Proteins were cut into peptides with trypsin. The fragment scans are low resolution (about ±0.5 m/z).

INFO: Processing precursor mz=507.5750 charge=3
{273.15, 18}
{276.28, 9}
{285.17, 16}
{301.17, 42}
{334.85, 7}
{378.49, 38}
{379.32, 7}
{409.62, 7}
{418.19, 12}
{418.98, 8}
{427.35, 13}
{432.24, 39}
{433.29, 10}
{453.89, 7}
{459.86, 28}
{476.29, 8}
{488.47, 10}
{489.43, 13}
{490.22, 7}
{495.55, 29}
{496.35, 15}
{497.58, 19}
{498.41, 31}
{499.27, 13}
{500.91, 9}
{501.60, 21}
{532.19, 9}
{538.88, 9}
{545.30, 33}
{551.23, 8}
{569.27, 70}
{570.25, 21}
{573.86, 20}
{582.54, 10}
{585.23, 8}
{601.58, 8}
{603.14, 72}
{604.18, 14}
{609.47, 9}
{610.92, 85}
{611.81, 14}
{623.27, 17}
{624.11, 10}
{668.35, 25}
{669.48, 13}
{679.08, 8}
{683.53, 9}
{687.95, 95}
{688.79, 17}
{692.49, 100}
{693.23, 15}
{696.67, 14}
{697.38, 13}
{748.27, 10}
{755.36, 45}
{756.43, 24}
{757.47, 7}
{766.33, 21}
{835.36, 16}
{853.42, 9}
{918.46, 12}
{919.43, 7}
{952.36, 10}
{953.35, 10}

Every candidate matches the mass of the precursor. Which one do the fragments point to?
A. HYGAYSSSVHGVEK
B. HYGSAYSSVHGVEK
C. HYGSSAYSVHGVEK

HYGSSAYSVHGVEK, labeled C. b and y ions with a match: 22 for A, 23 for B and 27 for C.

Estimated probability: 99%
Interpreted peaks: 692.49: y13 2+ | 687.95: b13 2+ | 610.92: y12 2+ | 603.14: b6 | 569.27: y5 | 755.36: y7 | 301.17: b2 | 432.24: y4 | 378.49: y7 2+ | 545.30: b10 2+ | 495.55: y9 2+ | 459.86: y8 2+ | 668.35: y6 | 756.43: y7 M+1 | 501.60: p-H2O 3+ | 570.25: y5 M+1 | 766.33: b7 | 273.15: a2 | 623.27: b12 2+ | 285.17: y5 2+ | 604.18: b6 M+1 | 669.48: y6 M+1 | 427.35: b8 2+ | 918.46: y8 | 418.19: b8-H2O 2+ | 433.29: y4 M+1 | 582.54: y11 2+ | 748.27: b7-H2O | 952.36: b9 | 538.88: y10 2+ | 532.19: b5 | 853.42: b8 | 585.23: b6-H2O | 551.23: y5-H2O | 919.43: y8 M+1 | 334.85: y6 2+